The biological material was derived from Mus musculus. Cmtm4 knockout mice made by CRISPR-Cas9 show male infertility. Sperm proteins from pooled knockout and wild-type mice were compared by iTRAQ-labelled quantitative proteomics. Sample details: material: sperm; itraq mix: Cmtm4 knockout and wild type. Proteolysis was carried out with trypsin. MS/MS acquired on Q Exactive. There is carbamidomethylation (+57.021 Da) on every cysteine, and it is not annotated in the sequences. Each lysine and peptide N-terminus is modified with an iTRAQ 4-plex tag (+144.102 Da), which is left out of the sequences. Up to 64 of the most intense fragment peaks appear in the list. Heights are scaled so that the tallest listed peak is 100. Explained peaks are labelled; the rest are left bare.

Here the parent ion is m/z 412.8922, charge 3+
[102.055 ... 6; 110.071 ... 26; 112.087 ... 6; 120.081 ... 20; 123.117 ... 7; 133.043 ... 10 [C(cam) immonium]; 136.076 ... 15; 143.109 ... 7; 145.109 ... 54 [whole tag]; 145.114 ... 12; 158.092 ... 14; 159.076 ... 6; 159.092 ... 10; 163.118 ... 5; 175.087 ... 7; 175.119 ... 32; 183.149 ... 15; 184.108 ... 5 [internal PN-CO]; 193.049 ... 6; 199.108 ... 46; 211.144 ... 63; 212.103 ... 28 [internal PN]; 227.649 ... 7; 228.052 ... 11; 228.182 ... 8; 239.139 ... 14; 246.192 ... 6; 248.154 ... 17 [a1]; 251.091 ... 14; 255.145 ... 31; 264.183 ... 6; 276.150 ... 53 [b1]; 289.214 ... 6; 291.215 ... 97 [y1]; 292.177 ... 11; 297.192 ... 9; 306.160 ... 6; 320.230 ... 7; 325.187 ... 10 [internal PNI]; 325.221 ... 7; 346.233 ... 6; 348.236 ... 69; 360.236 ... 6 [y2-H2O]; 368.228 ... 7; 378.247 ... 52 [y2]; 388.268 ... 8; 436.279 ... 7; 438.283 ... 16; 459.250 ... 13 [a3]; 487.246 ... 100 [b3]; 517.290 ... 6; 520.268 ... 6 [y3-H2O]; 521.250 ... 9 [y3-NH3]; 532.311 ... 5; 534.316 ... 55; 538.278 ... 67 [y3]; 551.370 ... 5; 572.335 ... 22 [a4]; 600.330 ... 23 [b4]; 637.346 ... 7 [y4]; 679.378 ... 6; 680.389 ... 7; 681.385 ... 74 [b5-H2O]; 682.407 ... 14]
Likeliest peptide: MPNIVCSK - almost certain
Chemical formula: C47[13C]6H93N13[15N]2O14S2; Intensity explained: 50%; Backbone bonds with an ion: 6 of 7; Residues whose order the peaks leave open: P2-N3